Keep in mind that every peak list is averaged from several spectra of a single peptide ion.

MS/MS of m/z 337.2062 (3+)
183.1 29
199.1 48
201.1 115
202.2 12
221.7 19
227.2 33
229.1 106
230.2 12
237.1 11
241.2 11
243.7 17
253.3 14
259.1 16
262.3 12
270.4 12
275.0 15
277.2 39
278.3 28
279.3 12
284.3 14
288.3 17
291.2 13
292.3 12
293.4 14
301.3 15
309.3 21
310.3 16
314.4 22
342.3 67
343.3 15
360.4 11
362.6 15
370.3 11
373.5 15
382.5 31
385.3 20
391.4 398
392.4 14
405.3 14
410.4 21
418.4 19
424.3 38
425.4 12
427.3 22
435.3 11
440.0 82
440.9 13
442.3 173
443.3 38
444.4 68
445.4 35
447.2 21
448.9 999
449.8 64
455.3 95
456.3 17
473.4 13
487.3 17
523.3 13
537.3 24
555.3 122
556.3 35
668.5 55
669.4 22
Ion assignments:
- y8^2+, 448.9
- y7^2+, 391.4
- y4, 442.3
- y5, 555.3
- a2, 201.1
- b2, 229.1
- b4, 455.3
- y8-H2O^2+, 440.0
- b3, 342.3
- y6, 668.5
- y4 M+1, 443.3
- y5 M+1, 556.3
- y6 M+1, 669.4
- y3, 385.3
- b4 M+1, 456.3
Peptide: IDILIGTHK (99%)
Monoisotopic mass: 1008.5968 Da; Share of listed intensity explained: 70%; Bond coverage: 6 of 8; Protein: Transcription-repair-coupling factor (mfd, P30958); Location: 704-712; Order not shown by the fragments: T7-K9

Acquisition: The sample was taken from Escherichia coli. Dissociation method: CID. The fragment scans are low resolution (about ±0.5 m/z).